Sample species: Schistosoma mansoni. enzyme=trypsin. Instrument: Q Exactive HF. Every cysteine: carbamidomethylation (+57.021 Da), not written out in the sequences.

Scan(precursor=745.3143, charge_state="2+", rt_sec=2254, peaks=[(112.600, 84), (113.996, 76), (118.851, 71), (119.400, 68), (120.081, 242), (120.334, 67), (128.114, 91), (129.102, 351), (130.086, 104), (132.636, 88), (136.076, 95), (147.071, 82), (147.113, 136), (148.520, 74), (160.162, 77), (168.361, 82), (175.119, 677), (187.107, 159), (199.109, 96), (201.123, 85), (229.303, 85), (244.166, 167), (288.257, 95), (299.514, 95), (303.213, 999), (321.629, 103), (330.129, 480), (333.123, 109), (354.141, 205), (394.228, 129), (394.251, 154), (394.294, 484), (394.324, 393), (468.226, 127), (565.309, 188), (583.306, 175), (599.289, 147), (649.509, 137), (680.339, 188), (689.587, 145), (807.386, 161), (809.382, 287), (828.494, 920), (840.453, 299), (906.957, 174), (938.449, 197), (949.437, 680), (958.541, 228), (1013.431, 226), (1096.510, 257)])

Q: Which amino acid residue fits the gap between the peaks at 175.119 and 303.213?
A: It works out to 128.094, which fits lysine (K) (residue mass 128.095).

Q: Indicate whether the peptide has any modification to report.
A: Yes. Modification entry: oxidation on M6.

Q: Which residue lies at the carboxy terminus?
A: Arginine, symbol R.

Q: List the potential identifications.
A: VDDFGM[Oxidation]EDFDKR, 0.99

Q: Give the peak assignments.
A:
120.08	immonium F
175.12	y1
187.11	a2
303.21	y2
330.13	b3
565.31	y4
680.34	y5
809.38	y6
949.44	y8-64
1013.43	y8
1096.51	y9-64

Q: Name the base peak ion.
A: The peak at m/z 303.213 is y2: the last 2 residues (KR), charge 1+.

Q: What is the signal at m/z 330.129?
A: That's b3 at m/z 330.129, in other words the first 3 residues (VDD), charge 1+.